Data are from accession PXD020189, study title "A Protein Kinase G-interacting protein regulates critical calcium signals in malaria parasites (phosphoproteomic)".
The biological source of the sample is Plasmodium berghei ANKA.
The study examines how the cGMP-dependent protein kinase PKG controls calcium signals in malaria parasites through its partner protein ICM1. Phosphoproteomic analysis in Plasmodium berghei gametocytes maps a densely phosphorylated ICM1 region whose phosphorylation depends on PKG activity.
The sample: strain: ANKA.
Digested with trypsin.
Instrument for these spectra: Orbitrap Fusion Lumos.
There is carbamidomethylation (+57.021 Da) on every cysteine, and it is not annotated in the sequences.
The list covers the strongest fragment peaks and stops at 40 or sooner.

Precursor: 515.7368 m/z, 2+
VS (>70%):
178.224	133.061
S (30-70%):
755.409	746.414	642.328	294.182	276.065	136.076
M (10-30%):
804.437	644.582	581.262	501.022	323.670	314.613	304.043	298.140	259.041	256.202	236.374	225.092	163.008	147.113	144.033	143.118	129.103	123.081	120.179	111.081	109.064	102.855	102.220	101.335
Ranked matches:
1. DCINSFFK (0.99)
PTMs: only the fixed ones; Formula: C46H67N11O14S; Theoretical neutral mass: 1029.4590 Da; Precursor error: +0.1 ppm; Protein match: CCAAT-box DNA binding protein subunit B (PBANKA_0701700, A0A509AFL8); Protein's organism: Plasmodium berghei; Precursor neutral mass: 1029.459 Da; Residues the ladder does not order: D1-C2, N4-F6
Assignments: y1-H2O at 129.103, y1 at 147.113, b2 at 276.065, y2 at 294.182, y5 at 642.328, y6 at 755.409